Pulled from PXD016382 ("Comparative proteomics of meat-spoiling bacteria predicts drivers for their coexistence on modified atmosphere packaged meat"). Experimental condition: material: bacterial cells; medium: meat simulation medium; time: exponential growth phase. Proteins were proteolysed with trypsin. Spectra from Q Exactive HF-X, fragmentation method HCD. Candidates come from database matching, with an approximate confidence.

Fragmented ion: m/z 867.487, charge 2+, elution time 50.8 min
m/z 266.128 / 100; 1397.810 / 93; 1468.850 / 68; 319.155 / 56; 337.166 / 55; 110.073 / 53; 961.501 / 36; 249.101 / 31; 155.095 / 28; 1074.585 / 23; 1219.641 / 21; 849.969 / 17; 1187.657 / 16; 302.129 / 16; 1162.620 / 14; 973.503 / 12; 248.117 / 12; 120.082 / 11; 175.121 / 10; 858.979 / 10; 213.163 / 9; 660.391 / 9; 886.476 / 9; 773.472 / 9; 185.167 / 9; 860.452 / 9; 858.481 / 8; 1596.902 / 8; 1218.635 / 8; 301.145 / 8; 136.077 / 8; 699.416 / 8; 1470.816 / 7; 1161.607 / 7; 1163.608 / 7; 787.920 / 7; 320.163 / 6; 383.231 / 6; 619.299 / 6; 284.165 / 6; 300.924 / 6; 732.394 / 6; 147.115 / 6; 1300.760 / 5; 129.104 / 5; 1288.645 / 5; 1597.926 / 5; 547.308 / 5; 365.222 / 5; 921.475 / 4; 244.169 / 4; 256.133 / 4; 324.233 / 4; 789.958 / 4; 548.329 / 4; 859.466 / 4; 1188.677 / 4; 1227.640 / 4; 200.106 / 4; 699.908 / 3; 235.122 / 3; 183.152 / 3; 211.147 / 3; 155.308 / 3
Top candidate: HQAPLLITQLNAMQR, confident
PTMs: none | Chemical formula: C75H128N24O21S | Matched intensity: 68% | Cleavages seen: 11 of 14 | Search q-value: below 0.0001 | Observed mass: 1732.959 Da | Order not fixed by the main ion series: P4-L5, N11-A12, M13-Q14
Matched peaks:
m/z 266.128 / 100 = b2; 1397.810 / 93 = y12; 1468.850 / 68 = y13; 319.155 / 56 = b3-H2O; 337.166 / 55 = b3; 110.073 / 53 = imm(H); 961.501 / 36 = y8; 249.101 / 31 = b2-NH3; 155.095 / 28 = none; 1074.585 / 23 = y9; 1219.641 / 21 = none; 849.969 / 17 = none; 1187.657 / 16 = none; 302.129 / 16 = none; 1162.620 / 14 = none; 973.503 / 12 = none; 248.117 / 12 = b2-H2O; 120.082 / 11 = none; 175.121 / 10 = y1; 858.979 / 10 = parent-NH3++; 213.163 / 9 = none; 660.391 / 9 = b6; 886.476 / 9 = none; 773.472 / 9 = b7; 185.167 / 9 = none; 860.452 / 9 = y7; 858.481 / 8 = parent-H2O++; 1596.902 / 8 = y14; 1218.635 / 8 = none; 301.145 / 8 = none; 136.077 / 8 = none; 699.416 / 8 = y12++; 1470.816 / 7 = none; 1161.607 / 7 = none; 1163.608 / 7 = none; 787.920 / 7 = none; 320.163 / 6 = none; 383.231 / 6 = none; 619.299 / 6 = y5; 284.165 / 6 = none; 300.924 / 6 = none; 732.394 / 6 = y6; 147.115 / 6 = none; 1300.760 / 5 = b12; 129.104 / 5 = none; 1288.645 / 5 = none; 1597.926 / 5 = none; 547.308 / 5 = b5; 365.222 / 5 = none; 921.475 / 4 = none; 244.169 / 4 = none; 256.133 / 4 = none; 324.233 / 4 = int(PLL); 789.958 / 4 = y14-H2O++; 548.329 / 4 = none; 859.466 / 4 = none; 1188.677 / 4 = none; 1227.640 / 4 = none; 200.106 / 4 = int(QA); 699.908 / 3 = none; 235.122 / 3 = none; 183.152 / 3 = int(PL-CO); 211.147 / 3 = int(PL); 155.308 / 3 = none